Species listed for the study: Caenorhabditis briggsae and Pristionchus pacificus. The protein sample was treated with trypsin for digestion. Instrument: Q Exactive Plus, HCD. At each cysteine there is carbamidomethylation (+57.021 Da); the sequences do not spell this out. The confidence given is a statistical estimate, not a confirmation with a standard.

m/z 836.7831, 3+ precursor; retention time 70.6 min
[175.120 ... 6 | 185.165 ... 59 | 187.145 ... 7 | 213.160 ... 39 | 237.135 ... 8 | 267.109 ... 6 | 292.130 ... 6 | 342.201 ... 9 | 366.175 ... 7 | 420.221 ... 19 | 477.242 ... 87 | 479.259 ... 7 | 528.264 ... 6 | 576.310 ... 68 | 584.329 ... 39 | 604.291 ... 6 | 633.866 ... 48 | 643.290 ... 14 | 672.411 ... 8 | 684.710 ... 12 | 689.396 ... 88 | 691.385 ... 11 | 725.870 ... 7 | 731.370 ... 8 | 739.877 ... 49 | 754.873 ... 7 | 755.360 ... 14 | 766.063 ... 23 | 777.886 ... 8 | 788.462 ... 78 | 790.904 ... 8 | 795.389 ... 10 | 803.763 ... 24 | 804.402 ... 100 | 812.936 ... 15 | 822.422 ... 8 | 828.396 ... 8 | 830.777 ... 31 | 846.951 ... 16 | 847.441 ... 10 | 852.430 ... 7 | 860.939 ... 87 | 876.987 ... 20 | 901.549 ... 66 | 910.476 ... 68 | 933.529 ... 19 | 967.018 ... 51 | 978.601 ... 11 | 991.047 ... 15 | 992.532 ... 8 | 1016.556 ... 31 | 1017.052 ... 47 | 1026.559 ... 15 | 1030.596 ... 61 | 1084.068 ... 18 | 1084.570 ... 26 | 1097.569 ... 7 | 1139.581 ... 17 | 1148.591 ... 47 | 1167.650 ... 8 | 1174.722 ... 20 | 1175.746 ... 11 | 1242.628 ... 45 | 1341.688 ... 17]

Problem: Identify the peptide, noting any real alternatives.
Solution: VLEDADLKKDDVHEIVLVGGSTR, probability 99%

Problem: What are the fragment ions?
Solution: 175.12 = y1, 185.17 = a2, 213.16 = b2, 237.14 = internal-VH, 267.11 = internal-HE, 342.20 = b3, 366.18 = internal-VHE, 420.22 = y4, 477.24 = y5, 479.26 = internal-VHEI, 528.26 = b5, 576.31 = y6, 584.33 = y11^2, 633.87 = y12^2, 643.29 = b6, 689.40 = y7, 691.39 = y13^2, 731.37 = b13-NH3^2, 739.88 = b13^2, 766.06 = y21^3, 788.46 = y8, 795.39 = b14-H2O^2, 803.76 = y22^3, 804.40 = b14^2, 812.94 = y15^2, 830.78 = parent-H2O^3, 852.43 = b15-NH3^2, 860.94 = b15^2, 876.99 = y16^2, 901.55 = y9, 910.48 = b16^2, 933.53 = y17^2, 967.02 = b17^2, 991.05 = y18^2, 1016.56 = b18^2, 1017.05 = b18^2 isotope, 1026.56 = y19^2, 1030.60 = y10, 1084.07 = y20^2, 1084.57 = y20^2 isotope, 1139.58 = y21-H2O^2, 1148.59 = y21^2, 1167.65 = y11, 1242.63 = b11, 1341.69 = b12